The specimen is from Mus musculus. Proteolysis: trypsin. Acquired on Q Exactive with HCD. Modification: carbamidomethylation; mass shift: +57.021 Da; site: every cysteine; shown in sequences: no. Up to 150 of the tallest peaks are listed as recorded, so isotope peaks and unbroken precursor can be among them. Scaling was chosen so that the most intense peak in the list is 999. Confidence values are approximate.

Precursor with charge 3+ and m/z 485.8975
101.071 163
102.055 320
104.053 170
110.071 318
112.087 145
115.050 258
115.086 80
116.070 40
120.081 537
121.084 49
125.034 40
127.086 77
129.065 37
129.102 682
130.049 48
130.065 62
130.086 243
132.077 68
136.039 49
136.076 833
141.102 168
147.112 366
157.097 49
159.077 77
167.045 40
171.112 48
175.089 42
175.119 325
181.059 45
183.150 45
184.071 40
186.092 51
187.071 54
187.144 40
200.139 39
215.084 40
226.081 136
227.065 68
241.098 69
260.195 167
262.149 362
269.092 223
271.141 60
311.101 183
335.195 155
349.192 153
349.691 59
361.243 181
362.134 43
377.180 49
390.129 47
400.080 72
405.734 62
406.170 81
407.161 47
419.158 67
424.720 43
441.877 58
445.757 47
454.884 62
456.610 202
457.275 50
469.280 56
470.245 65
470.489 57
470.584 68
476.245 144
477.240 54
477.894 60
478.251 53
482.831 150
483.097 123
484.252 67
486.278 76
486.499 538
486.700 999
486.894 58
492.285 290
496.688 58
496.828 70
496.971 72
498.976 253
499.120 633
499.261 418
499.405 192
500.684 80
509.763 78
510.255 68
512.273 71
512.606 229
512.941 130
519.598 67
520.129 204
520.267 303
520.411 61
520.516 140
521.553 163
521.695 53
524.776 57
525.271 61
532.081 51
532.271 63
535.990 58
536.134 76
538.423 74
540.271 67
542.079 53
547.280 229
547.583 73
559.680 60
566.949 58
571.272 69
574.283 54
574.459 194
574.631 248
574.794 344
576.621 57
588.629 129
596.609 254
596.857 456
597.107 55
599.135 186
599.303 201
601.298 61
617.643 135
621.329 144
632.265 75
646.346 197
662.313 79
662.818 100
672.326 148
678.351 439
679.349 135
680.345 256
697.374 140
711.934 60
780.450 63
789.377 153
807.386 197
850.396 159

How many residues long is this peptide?
Its length is 11 residues.

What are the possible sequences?
QDYK[GG]EGEMTLK, 99%

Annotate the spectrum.
a_1 101.071, imm(E) 102.055, imm(M) 104.053, y_1-H2O 129.102, y_1-NH3 130.086, imm(Y) 136.076, y_1 147.112, b_2-H2O 226.081, b_2-NH3 227.065, y_2 260.195, y_3 361.243, b_3-NH3 390.129, b_3 407.161, int. GEMT 419.158, y_4 492.285, y_8^2 525.271, y_5 621.329, b_4-NH3 632.265, y_6 678.351, y_6+i 679.349, y_7-H2O 789.377, y_7 807.386

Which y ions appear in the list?
y1, y2, y3, y4, y5, y6, y7 and y8.

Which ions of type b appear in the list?
b3.